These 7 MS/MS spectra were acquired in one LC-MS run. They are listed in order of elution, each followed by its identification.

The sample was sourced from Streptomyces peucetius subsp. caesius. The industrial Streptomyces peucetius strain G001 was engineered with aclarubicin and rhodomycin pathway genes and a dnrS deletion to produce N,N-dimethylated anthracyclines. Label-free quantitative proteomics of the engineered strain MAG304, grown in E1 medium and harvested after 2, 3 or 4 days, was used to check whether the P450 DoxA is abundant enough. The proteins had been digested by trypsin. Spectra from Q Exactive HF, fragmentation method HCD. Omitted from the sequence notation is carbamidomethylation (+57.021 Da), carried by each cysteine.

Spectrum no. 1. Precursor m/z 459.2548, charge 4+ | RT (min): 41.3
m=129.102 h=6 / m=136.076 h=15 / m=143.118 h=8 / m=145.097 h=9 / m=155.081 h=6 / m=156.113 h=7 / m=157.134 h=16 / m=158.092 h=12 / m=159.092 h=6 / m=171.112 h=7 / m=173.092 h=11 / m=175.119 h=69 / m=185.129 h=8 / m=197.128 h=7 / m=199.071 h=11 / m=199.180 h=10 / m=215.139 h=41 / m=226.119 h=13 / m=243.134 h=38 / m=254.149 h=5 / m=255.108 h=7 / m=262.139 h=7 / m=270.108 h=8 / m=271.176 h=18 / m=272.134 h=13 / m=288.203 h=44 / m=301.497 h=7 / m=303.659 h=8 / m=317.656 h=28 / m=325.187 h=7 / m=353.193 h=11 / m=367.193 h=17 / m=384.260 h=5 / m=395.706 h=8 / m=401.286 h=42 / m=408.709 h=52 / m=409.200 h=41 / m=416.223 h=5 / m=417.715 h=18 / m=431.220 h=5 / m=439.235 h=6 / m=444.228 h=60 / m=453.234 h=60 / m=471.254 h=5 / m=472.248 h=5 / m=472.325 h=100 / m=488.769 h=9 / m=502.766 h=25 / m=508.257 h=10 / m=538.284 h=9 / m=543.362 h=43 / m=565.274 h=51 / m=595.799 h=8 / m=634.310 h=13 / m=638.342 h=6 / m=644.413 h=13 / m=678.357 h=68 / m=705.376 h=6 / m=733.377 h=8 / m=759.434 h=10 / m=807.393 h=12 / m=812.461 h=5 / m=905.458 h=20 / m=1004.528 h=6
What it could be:
1. DRHPQVTAVADTAALIR [99%]
Modified residues: none
Theoretical neutral mass: 1832.9857 Da
Mass error: +2.4 ppm
Backbone bonds with an ion: 14 of 16
Residues whose order the peaks leave open: D1-R2, P4-Q5
Peak identities:
m=129.102 h=6 ? / m=136.076 h=15 ? / m=143.118 h=8 internal AV-CO / m=145.097 h=9 internal TA-CO / m=155.081 h=6 internal TA-H2O / m=156.113 h=7 ? / m=157.134 h=16 internal AL-CO / m=158.092 h=12 y1-NH3 / m=159.092 h=6 ? / m=171.112 h=7 internal AV / m=173.092 h=11 internal TA / m=175.119 h=69 y1 / m=185.129 h=8 internal AL / m=197.128 h=7 ? / m=199.071 h=11 ? / m=199.180 h=10 ? / m=215.139 h=41 ? / m=226.119 h=13 internal PQ / m=243.134 h=38 ? / m=254.149 h=5 ? / m=255.108 h=7 b2-NH3 / m=262.139 h=7 ? / m=270.108 h=8 ? / m=271.176 h=18 y2-NH3 / m=272.134 h=13 b2 / m=288.203 h=44 y2 / m=301.497 h=7 ? / m=303.659 h=8 ? / m=317.656 h=28 b5(2+) / m=325.187 h=7 internal PQV / m=353.193 h=11 ? / m=367.193 h=17 b6(2+) / m=384.260 h=5 y3-NH3 / m=395.706 h=8 ? / m=401.286 h=42 y3 / m=408.709 h=52 b7-H2O(2+) / m=409.200 h=41 b3 / m=416.223 h=5 ? / m=417.715 h=18 b7(2+) / m=431.220 h=5 b12(3+) / m=439.235 h=6 ? / m=444.228 h=60 b8-H2O(2+) / m=453.234 h=60 b8(2+) / m=471.254 h=5 ? / m=472.248 h=5 ? / m=472.325 h=100 y4 / m=488.769 h=9 ? / m=502.766 h=25 b9(2+) / m=508.257 h=10 ? / m=538.284 h=9 b10(2+) / m=543.362 h=43 y5 / m=565.274 h=51 ? / m=595.799 h=8 b11(2+) / m=634.310 h=13 b5 / m=638.342 h=6 ? / m=644.413 h=13 y6 / m=678.357 h=68 ? / m=705.376 h=6 a6 / m=733.377 h=8 b6 / m=759.434 h=10 y7 / m=807.393 h=12 ? / m=812.461 h=5 y8-H2O / m=905.458 h=20 b8 / m=1004.528 h=6 b9

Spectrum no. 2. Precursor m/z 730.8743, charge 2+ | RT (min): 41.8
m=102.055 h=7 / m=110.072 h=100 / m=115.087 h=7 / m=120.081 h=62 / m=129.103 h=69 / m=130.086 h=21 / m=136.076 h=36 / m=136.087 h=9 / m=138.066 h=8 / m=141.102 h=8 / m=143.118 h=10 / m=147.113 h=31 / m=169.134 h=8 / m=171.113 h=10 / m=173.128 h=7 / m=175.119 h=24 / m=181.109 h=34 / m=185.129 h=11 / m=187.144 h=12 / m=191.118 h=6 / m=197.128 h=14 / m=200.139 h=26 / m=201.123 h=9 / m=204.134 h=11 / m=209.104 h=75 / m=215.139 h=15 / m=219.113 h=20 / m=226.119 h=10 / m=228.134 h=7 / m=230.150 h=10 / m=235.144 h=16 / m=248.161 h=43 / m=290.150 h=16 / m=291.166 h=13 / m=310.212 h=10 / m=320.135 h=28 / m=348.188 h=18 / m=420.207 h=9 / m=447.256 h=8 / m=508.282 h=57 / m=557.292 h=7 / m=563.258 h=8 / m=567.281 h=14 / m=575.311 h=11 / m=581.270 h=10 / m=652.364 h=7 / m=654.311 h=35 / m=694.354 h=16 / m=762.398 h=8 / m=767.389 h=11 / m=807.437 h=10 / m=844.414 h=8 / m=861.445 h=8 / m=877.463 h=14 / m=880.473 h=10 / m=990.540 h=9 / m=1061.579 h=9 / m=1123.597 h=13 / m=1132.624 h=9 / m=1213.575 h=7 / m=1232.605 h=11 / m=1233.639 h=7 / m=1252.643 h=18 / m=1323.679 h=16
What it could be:
1. HAEGSVLISFGDTK [99%]
Modified residues: none
Theoretical neutral mass: 1459.7307 Da
Mass error: +2.3 ppm
Backbone bonds with an ion: 10 of 13
Residues whose order the peaks leave open: G4-V6, G11-D12
Peak identities:
m=102.055 h=7 E immonium / m=110.072 h=100 H immonium / m=115.087 h=7 ? / m=120.081 h=62 F immonium / m=129.103 h=69 y1-H2O / m=130.086 h=21 y1-NH3 / m=136.076 h=36 ? / m=136.087 h=9 ? / m=138.066 h=8 ? / m=141.102 h=8 ? / m=143.118 h=10 ? / m=147.113 h=31 y1 / m=169.134 h=8 ? / m=171.113 h=10 ? / m=173.128 h=7 internal IS-CO / m=175.119 h=24 ? / m=181.109 h=34 a2 / m=185.129 h=11 ? / m=187.144 h=12 ? / m=191.118 h=6 ? / m=197.128 h=14 ? / m=200.139 h=26 ? / m=201.123 h=9 internal IS / m=204.134 h=11 ? / m=209.104 h=75 b2 / m=215.139 h=15 ? / m=219.113 h=20 ? / m=226.119 h=10 ? / m=228.134 h=7 ? / m=230.150 h=10 y2-H2O / m=235.144 h=16 ? / m=248.161 h=43 y2 / m=290.150 h=16 ? / m=291.166 h=13 ? / m=310.212 h=10 ? / m=320.135 h=28 b3-H2O / m=348.188 h=18 ? / m=420.207 h=9 y4 / m=447.256 h=8 ? / m=508.282 h=57 ? / m=557.292 h=7 ? / m=563.258 h=8 b6-H2O / m=567.281 h=14 y5 / m=575.311 h=11 ? / m=581.270 h=10 b6 / m=652.364 h=7 ? / m=654.311 h=35 y6 / m=694.354 h=16 b7 / m=762.398 h=8 ? / m=767.389 h=11 y7 / m=807.437 h=10 b8 / m=844.414 h=8 ? / m=861.445 h=8 ? / m=877.463 h=14 ? / m=880.473 h=10 y8 / m=990.540 h=9 ? / m=1061.579 h=9 ? / m=1123.597 h=13 y11 / m=1132.624 h=9 ? / m=1213.575 h=7 b12 / m=1232.605 h=11 ? / m=1233.639 h=7 ? / m=1252.643 h=18 y12 / m=1323.679 h=16 y13
Likely interfering peptide: LTLAAITKEEVSGK, 2+, precursor 730.43. Ions: 204.134 -> y2 | 215.139 -> b2 | 291.166 -> y3 | 877.463 -> y8 | 1061.579 -> y10 | 1132.624 -> y11

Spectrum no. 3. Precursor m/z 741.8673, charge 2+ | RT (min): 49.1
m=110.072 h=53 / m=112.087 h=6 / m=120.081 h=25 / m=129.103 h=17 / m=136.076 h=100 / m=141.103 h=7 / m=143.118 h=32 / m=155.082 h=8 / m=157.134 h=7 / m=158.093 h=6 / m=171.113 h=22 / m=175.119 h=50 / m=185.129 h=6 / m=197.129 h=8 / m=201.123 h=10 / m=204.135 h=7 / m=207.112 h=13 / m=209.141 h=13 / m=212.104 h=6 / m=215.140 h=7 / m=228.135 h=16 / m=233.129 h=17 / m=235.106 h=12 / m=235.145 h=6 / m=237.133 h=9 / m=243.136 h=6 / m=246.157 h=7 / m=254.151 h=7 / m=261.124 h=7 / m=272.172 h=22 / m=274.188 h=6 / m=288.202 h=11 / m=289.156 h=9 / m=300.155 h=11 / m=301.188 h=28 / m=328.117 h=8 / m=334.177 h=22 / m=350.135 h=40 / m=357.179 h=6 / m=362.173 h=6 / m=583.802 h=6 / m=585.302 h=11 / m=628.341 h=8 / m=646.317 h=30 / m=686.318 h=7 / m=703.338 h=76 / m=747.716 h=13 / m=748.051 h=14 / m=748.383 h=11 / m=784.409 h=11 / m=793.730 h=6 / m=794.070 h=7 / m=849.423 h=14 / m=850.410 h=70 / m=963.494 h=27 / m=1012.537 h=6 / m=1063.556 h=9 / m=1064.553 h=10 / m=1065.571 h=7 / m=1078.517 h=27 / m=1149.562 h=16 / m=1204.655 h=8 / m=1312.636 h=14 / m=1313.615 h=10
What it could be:
1. AVYADLFGPTTGDR [99%]
Modified residues: none
Theoretical neutral mass: 1481.7151 Da
Mass error: +3.4 ppm
Backbone bonds with an ion: 8 of 13
Residues whose order the peaks leave open: A1-V2, P9-D13
Peak identities:
m=110.072 h=53 ? / m=112.087 h=6 R-NH3 immonium / m=120.081 h=25 F immonium / m=129.103 h=17 ? / m=136.076 h=100 Y immonium / m=141.103 h=7 ? / m=143.118 h=32 a2 / m=155.082 h=8 internal GP / m=157.134 h=7 ? / m=158.093 h=6 y1-NH3 / m=171.113 h=22 b2 / m=175.119 h=50 y1 / m=185.129 h=6 ? / m=197.129 h=8 ? / m=201.123 h=10 ? / m=204.135 h=7 ? / m=207.112 h=13 internal YA-CO / m=209.141 h=13 ? / m=212.104 h=6 ? / m=215.140 h=7 ? / m=228.135 h=16 ? / m=233.129 h=17 ? / m=235.106 h=12 internal YA / m=235.145 h=6 ? / m=237.133 h=9 ? / m=243.136 h=6 ? / m=246.157 h=7 ? / m=254.151 h=7 ? / m=261.124 h=7 ? / m=272.172 h=22 ? / m=274.188 h=6 ? / m=288.202 h=11 ? / m=289.156 h=9 ? / m=300.155 h=11 internal ADL / m=301.188 h=28 ? / m=328.117 h=8 ? / m=334.177 h=22 b3 / m=350.135 h=40 internal YAD / m=357.179 h=6 internal GPTT / m=362.173 h=6 ? / m=583.802 h=6 ? / m=585.302 h=11 ? / m=628.341 h=8 ? / m=646.317 h=30 y6 / m=686.318 h=7 y7-NH3 / m=703.338 h=76 y7 / m=747.716 h=13 ? / m=748.051 h=14 ? / m=748.383 h=11 ? / m=784.409 h=11 ? / m=793.730 h=6 ? / m=794.070 h=7 ? / m=849.423 h=14 ? / m=850.410 h=70 y8 / m=963.494 h=27 y9 / m=1012.537 h=6 ? / m=1063.556 h=9 ? / m=1064.553 h=10 ? / m=1065.571 h=7 ? / m=1078.517 h=27 y10 / m=1149.562 h=16 y11 / m=1204.655 h=8 ? / m=1312.636 h=14 y12 / m=1313.615 h=10 ?

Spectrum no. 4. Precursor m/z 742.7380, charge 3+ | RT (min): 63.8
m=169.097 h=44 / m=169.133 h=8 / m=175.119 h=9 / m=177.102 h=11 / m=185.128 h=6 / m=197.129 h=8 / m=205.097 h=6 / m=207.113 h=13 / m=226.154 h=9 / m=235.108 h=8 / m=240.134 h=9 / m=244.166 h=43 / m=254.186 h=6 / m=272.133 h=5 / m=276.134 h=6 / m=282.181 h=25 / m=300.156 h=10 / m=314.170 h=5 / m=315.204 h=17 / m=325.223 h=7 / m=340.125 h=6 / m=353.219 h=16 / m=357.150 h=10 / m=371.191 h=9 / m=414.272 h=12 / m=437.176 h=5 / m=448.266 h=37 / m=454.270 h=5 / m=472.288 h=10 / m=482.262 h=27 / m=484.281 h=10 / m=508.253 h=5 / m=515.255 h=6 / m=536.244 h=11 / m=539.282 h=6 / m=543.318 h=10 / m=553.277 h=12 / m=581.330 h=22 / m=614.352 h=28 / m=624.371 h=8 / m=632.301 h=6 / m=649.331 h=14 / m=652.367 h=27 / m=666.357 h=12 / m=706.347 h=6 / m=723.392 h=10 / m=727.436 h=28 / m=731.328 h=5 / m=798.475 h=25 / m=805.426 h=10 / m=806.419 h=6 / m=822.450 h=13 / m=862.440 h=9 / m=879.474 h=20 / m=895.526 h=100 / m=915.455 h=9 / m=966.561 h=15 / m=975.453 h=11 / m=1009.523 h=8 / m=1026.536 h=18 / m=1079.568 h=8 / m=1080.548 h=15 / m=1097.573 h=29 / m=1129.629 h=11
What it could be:
1. AGNNPVIGVGFAYAPAIAEVAPK [99%]
Modified residues: none
Theoretical neutral mass: 2225.1845 Da
Mass error: +3.5 ppm
Backbone bonds with an ion: 16 of 22
Residues whose order the peaks leave open: A1-N4, P5-V6, G8-V9, P22-K23
Peak identities:
m=169.097 h=44 internal AP / m=169.133 h=8 internal PV-CO / m=175.119 h=9 ? / m=177.102 h=11 internal GF-CO / m=185.128 h=6 internal AI / m=197.129 h=8 internal PV / m=205.097 h=6 internal GF / m=207.113 h=13 internal AY-CO / m=226.154 h=9 y2-H2O / m=235.108 h=8 internal AY / m=240.134 h=9 internal APA / m=244.166 h=43 y2 / m=254.186 h=6 ? / m=272.133 h=5 ? / m=276.134 h=6 internal GFA / m=282.181 h=25 internal PAI / m=300.156 h=10 internal AEV / m=314.170 h=5 internal IAE / m=315.204 h=17 y3 / m=325.223 h=7 ? / m=340.125 h=6 b4-NH3 / m=353.219 h=16 internal APAI / m=357.150 h=10 b4 / m=371.191 h=9 internal AEVA / m=414.272 h=12 y4 / m=437.176 h=5 b5-NH3 / m=448.266 h=37 y9(2+) / m=454.270 h=5 ? / m=472.288 h=10 ? / m=482.262 h=27 internal PAIAE / m=484.281 h=10 ? / m=508.253 h=5 ? / m=515.255 h=6 ? / m=536.244 h=11 b6-NH3 / m=539.282 h=6 ? / m=543.318 h=10 y5 / m=553.277 h=12 b6 / m=581.330 h=22 internal PAIAEV / m=614.352 h=28 y6 / m=624.371 h=8 ? / m=632.301 h=6 ? / m=649.331 h=14 b7-NH3 / m=652.367 h=27 ? / m=666.357 h=12 b7 / m=706.347 h=6 b8-NH3 / m=723.392 h=10 ? / m=727.436 h=28 y7 / m=731.328 h=5 ? / m=798.475 h=25 y8 / m=805.426 h=10 b9-NH3 / m=806.419 h=6 ? / m=822.450 h=13 b9 / m=862.440 h=9 b10-NH3 / m=879.474 h=20 b10 / m=895.526 h=100 y9 / m=915.455 h=9 ? / m=966.561 h=15 y10 / m=975.453 h=11 ? / m=1009.523 h=8 b11-NH3 / m=1026.536 h=18 b11 / m=1079.568 h=8 b12-H2O / m=1080.548 h=15 b12-NH3 / m=1097.573 h=29 b12 / m=1129.629 h=11 y11

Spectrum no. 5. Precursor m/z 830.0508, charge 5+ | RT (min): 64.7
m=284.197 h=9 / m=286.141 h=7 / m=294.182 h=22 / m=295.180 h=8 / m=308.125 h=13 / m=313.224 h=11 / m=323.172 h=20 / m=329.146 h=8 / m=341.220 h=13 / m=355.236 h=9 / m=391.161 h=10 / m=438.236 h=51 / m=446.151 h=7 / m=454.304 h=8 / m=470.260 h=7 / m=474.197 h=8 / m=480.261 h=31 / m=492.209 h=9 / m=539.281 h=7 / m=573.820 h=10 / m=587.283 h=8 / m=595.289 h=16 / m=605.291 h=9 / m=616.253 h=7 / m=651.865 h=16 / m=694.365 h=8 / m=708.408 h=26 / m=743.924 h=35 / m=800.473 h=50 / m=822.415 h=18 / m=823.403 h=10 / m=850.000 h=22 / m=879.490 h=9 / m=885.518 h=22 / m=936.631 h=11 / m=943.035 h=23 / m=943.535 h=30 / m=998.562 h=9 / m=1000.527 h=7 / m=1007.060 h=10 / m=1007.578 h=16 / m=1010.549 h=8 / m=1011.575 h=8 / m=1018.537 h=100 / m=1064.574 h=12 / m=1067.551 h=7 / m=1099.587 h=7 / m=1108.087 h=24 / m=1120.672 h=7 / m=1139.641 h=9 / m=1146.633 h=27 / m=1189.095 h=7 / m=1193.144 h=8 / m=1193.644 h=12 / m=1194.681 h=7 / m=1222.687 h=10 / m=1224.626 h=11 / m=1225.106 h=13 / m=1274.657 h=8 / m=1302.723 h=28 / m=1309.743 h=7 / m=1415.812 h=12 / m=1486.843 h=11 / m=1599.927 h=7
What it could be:
1. YGSTTIDEEPKKVVTLGLSDQDAVLALGVKPVGAVDWFK [99%]
Modified residues: none
Theoretical neutral mass: 4145.1936 Da
Mass error: +5.8 ppm
Backbone bonds with an ion: 18 of 38
Residues whose order the peaks leave open: Y1-S3, T4-L16, G17-L18, G28-V29, P31-V32, G33-V35, F38-K39
Peak identities:
m=284.197 h=9 internal LGL / m=286.141 h=7 internal DAV / m=294.182 h=22 y2 / m=295.180 h=8 ? / m=308.125 h=13 b3 / m=313.224 h=11 ? / m=323.172 h=20 ? / m=329.146 h=8 ? / m=341.220 h=13 internal ALGV / m=355.236 h=9 internal AVLA / m=391.161 h=10 b4-H2O / m=438.236 h=51 ? / m=446.151 h=7 internal SDQD / m=454.304 h=8 ? / m=470.260 h=7 ? / m=474.197 h=8 ? / m=480.261 h=31 y3 / m=492.209 h=9 b5-H2O / m=539.281 h=7 internal PVGAVD / m=573.820 h=10 y10(2+) / m=587.283 h=8 ? / m=595.289 h=16 y4 / m=605.291 h=9 b6-H2O / m=616.253 h=7 ? / m=651.865 h=16 y12(2+) / m=694.365 h=8 ? / m=708.408 h=26 y13(2+) / m=743.924 h=35 y14(2+) / m=800.473 h=50 y15(2+) / m=822.415 h=18 y7 / m=823.403 h=10 ? / m=850.000 h=22 y16(2+) / m=879.490 h=9 ? / m=885.518 h=22 y17(2+) / m=936.631 h=11 ? / m=943.035 h=23 y18(2+) / m=943.535 h=30 y18(2+)+i / m=998.562 h=9 ? / m=1000.527 h=7 y9-H2O / m=1007.060 h=10 y19(2+) / m=1007.578 h=16 ? / m=1010.549 h=8 ? / m=1011.575 h=8 ? / m=1018.537 h=100 y9 / m=1064.574 h=12 y20(2+) / m=1067.551 h=7 b20(2+) / m=1099.587 h=7 y21-NH3(2+) / m=1108.087 h=24 y21(2+) / m=1120.672 h=7 ? / m=1139.641 h=9 ? / m=1146.633 h=27 y10 / m=1189.095 h=7 b22(2+) / m=1193.144 h=8 y23(2+) / m=1193.644 h=12 y23(2+)+i / m=1194.681 h=7 ? / m=1222.687 h=10 ? / m=1224.626 h=11 ? / m=1225.106 h=13 ? / m=1274.657 h=8 ? / m=1302.723 h=28 y12 / m=1309.743 h=7 ? / m=1415.812 h=12 y13 / m=1486.843 h=11 y14 / m=1599.927 h=7 y15

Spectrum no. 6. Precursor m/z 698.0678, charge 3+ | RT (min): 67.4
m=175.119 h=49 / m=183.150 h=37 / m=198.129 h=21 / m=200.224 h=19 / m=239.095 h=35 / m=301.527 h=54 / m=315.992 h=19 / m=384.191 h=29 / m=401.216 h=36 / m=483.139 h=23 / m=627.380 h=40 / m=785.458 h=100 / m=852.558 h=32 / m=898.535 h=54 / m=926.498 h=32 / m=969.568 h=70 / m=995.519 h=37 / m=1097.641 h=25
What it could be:
1. KLSGFDTVFKALSALLPER [90%]
Modified residues: none
Theoretical neutral mass: 2091.1728 Da
Mass error: +4.2 ppm
Backbone bonds with an ion: 7 of 18
Residues whose order the peaks leave open: K1-F9, S13-A14, P17-E18
Peak identities:
m=175.119 h=49 y1 / m=183.150 h=37 ? / m=198.129 h=21 ? / m=200.224 h=19 ? / m=239.095 h=35 ? / m=301.527 h=54 ? / m=315.992 h=19 ? / m=384.191 h=29 y3-NH3 / m=401.216 h=36 y3 / m=483.139 h=23 ? / m=627.380 h=40 y5 / m=785.458 h=100 y7 / m=852.558 h=32 ? / m=898.535 h=54 y8 / m=926.498 h=32 ? / m=969.568 h=70 y9 / m=995.519 h=37 b9 / m=1097.641 h=25 ?

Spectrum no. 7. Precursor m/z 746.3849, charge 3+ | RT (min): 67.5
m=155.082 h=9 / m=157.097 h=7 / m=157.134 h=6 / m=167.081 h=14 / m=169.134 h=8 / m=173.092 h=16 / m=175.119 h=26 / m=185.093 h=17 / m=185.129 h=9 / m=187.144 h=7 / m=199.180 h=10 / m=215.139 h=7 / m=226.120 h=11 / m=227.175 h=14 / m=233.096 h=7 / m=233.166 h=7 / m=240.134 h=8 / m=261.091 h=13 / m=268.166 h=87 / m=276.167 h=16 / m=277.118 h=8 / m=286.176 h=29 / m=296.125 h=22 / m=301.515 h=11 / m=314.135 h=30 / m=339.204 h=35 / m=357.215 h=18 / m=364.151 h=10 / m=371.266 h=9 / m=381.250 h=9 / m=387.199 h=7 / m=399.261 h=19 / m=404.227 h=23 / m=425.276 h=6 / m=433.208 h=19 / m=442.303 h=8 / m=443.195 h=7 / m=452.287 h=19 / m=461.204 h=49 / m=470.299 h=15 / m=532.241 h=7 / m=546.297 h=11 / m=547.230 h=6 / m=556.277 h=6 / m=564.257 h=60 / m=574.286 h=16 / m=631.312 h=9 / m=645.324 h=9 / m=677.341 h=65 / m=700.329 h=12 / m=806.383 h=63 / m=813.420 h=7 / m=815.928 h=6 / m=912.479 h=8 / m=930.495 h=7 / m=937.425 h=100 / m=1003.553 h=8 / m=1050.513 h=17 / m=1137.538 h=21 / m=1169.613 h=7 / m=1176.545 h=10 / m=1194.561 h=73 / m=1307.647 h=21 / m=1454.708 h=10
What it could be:
1. ATILAPSEFIGSIMELCQTR [99%]
Modified residues: only the fixed ones
Theoretical neutral mass: 2236.1232 Da
Mass error: +4.3 ppm
Backbone bonds with an ion: 16 of 19
Residues whose order the peaks leave open: A1-T2, P6-E8
Peak identities:
m=155.082 h=9 b2-H2O / m=157.097 h=7 internal PS-CO / m=157.134 h=6 internal LA-CO / m=167.081 h=14 internal PS-H2O / m=169.134 h=8 ? / m=173.092 h=16 b2 / m=175.119 h=26 y1 / m=185.093 h=17 internal PS / m=185.129 h=9 internal LA / m=187.144 h=7 internal TI-CO / m=199.180 h=10 internal IL-CO / m=215.139 h=7 internal TI / m=226.120 h=11 ? / m=227.175 h=14 internal IL / m=233.096 h=7 internal ME-CO / m=233.166 h=7 ? / m=240.134 h=8 ? / m=261.091 h=13 internal ME / m=268.166 h=87 b3-H2O / m=276.167 h=16 y2 / m=277.118 h=8 internal EF / m=286.176 h=29 b3 / m=296.125 h=22 internal PSE-H2O / m=301.515 h=11 ? / m=314.135 h=30 internal PSE / m=339.204 h=35 ? / m=357.215 h=18 ? / m=364.151 h=10 internal SEF / m=371.266 h=9 a4 / m=381.250 h=9 b4-H2O / m=387.199 h=7 y3-NH3 / m=399.261 h=19 b4 / m=404.227 h=23 y3 / m=425.276 h=6 ? / m=433.208 h=19 ? / m=442.303 h=8 a5 / m=443.195 h=7 ? / m=452.287 h=19 b5-H2O / m=461.204 h=49 internal PSEF / m=470.299 h=15 b5 / m=532.241 h=7 ? / m=546.297 h=11 ? / m=547.230 h=6 y4-NH3 / m=556.277 h=6 ? / m=564.257 h=60 y4 / m=574.286 h=16 internal PSEFI / m=631.312 h=9 internal PSEFIG / m=645.324 h=9 y11-H2O(2+) / m=677.341 h=65 y5 / m=700.329 h=12 ? / m=806.383 h=63 y6 / m=813.420 h=7 ? / m=815.928 h=6 ? / m=912.479 h=8 b9-H2O / m=930.495 h=7 b9 / m=937.425 h=100 y7 / m=1003.553 h=8 ? / m=1050.513 h=17 y8 / m=1137.538 h=21 y9 / m=1169.613 h=7 b12-H2O / m=1176.545 h=10 y10-H2O / m=1194.561 h=73 y10 / m=1307.647 h=21 y11 / m=1454.708 h=10 y12